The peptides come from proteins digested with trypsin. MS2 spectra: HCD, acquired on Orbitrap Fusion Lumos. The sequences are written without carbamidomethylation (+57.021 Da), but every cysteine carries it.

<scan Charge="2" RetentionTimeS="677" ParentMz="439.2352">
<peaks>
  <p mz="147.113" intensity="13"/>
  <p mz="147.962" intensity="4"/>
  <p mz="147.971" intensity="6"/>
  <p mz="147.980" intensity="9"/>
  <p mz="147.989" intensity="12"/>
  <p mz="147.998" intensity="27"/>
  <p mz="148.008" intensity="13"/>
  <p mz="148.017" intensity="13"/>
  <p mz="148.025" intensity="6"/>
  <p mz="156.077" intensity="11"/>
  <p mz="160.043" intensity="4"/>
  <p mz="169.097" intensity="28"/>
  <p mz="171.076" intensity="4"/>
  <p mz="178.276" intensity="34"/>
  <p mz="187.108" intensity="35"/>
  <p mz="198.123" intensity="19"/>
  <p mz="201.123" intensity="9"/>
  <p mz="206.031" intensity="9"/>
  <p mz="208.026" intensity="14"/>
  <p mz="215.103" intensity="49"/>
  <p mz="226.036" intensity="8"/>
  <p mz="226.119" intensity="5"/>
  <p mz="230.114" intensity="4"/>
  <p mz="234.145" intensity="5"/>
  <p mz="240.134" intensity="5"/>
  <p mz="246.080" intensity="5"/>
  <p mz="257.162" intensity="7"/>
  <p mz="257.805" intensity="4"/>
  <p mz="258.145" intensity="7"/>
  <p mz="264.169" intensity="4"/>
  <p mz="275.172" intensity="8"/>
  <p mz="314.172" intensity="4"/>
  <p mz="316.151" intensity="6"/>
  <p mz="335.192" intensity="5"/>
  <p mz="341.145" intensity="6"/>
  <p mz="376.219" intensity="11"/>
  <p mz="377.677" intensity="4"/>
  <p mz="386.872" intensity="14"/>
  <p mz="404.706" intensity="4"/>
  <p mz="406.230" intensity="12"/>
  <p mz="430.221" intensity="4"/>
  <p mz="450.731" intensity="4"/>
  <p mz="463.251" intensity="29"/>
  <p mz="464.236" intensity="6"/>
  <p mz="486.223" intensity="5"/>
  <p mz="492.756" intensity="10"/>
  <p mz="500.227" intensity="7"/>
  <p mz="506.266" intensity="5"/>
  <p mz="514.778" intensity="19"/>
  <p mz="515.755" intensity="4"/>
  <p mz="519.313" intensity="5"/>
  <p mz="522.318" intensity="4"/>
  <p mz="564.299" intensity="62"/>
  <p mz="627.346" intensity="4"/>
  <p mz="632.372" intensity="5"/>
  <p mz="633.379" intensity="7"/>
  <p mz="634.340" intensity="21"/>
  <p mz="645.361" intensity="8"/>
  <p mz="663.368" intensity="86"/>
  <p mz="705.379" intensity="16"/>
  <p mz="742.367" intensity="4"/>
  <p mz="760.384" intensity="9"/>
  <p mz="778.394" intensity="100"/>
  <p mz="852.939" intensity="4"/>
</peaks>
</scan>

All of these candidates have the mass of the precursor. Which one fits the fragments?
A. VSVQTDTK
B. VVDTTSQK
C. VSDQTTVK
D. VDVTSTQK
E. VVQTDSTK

Answer: D (VDVTSTQK). Count the b and y ions that match: 4 for A, 6 for B, 3 for C, 9 for D and 3 for E.

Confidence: secure
Assigned peaks:
- 147.113: y1+ +K
- 275.172: y2+ +Q
- 376.219: y3+ +T
- 463.251: y4+ +S
- 564.299: y5+ +T
- 663.368: y6+ +V
- 778.394: y7+ +D
- 215.103: b2+ +VD
- 314.172: b3+ +V
- 257.162: y2-H2O+
- 258.145: y2-NH3+
- 645.361: y6-H2O+
- 760.384: y7-H2O+
- 187.108: a2+
- 201.123: internal VT
- 230.114: internal TQ
- 316.151: internal DVT